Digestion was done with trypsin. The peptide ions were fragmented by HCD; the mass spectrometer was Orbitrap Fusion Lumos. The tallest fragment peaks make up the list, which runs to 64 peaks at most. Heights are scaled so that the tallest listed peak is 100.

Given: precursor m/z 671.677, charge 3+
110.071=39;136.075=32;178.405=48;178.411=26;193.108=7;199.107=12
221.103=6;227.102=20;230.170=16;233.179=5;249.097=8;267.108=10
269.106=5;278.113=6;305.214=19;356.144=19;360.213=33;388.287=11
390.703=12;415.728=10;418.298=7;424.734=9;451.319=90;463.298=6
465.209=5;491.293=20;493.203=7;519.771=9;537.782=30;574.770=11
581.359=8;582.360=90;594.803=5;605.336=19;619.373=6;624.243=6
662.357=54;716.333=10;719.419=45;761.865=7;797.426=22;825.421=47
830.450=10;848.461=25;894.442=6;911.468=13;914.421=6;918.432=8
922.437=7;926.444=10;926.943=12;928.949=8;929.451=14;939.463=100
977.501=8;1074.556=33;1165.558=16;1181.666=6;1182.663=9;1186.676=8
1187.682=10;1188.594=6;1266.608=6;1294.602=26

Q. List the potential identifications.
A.
- [+304.2071]-WNGYNPEEHMK[+304.2071]: 99%

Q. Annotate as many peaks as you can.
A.
immonium H 110.071
immonium Y 136.075
int. PE-28 199.107
int. PE 227.102
int. EH-18 249.097
int. EH 267.108
int. HM 269.106
int. YN 278.113
tag ion 305.214
int. PEE 356.144
y3^2 360.213
y4-18^2 415.728
y4^2 424.734
y1 451.319
a1 463.298
b1 491.293
int. PEEH 493.203
y6^2 537.782
y2 582.360
y7^2 594.803
b2 605.336
int. PEEHM 624.243
b3 662.357
b9^2 716.333
y3 719.419
y10^2 761.865
a4 797.426
b4 825.421
y4-18 830.450
y4 848.461
a5 911.468
b5-17 922.437
b5 939.463
y5 977.501
y6 1074.556
b7 1165.558
y7 1188.594
a8 1266.608
b8 1294.602

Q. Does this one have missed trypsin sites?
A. Zero.

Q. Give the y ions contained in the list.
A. y1, y2, y3, y4, y5, y6, y7 and y10.